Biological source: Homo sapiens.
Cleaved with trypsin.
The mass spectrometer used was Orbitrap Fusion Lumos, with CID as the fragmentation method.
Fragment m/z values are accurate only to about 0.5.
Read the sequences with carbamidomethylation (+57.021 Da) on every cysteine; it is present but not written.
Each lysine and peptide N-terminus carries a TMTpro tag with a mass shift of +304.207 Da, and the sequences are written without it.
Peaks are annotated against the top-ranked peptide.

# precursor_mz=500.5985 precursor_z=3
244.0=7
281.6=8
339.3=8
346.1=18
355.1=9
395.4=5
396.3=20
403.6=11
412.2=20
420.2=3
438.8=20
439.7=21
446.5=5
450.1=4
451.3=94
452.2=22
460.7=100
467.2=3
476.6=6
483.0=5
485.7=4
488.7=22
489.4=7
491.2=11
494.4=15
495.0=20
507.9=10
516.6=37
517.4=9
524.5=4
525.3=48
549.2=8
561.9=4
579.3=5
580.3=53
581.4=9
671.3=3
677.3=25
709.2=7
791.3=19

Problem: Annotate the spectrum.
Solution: 451.3: y1; 580.3: y2; 709.2: y3; 412.2: y4++; 420.2: b1; 549.2: b2; 677.3: b3; 791.3: b4; 396.3: b4++; 460.7: b5++; 525.3: b6++; 467.2: y5-H2O++; 452.2: y1 isotope; 581.4: y2 isotope

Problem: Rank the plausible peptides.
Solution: DEQNEEK, firm